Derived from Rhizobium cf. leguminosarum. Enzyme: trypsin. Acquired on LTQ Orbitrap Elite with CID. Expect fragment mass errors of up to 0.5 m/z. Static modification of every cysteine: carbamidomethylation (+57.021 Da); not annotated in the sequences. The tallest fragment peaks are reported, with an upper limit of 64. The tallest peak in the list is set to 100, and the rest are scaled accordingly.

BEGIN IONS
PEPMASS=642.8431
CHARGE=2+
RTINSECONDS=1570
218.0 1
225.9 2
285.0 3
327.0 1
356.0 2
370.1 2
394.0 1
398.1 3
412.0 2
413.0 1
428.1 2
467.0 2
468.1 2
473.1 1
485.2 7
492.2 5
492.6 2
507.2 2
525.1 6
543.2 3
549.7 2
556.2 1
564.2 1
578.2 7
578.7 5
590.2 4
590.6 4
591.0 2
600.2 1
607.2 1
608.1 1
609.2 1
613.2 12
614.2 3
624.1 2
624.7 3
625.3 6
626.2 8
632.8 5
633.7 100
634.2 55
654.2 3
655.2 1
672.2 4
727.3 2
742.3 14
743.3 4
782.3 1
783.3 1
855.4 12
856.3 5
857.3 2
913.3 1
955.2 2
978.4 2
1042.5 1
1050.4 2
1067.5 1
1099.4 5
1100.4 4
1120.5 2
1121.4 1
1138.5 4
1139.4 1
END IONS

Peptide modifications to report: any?
No reportable modification.

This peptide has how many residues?
Residues: 13.

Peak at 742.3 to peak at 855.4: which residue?
The gap equals 113.1 and corresponds to leucine or isoleucine (L/I), which has a residue mass of 113.1.

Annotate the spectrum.
b3-NH3 285.0, y4 428.1, y5 485.2, y10++ 492.2, b5-H2O 525.1, b5 543.2, y11++ 549.7, y12++ 578.2, y7 613.2, y7 M+1 614.2, precursor-H2O++ 633.7, b6-H2O 654.2, b6 672.2, y8 742.3, y8 M+1 743.3, y9 855.4, y9 M+1 856.3, b12-H2O 1120.5

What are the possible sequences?
- EGDKLEGAGPLAK (prob. 0.99)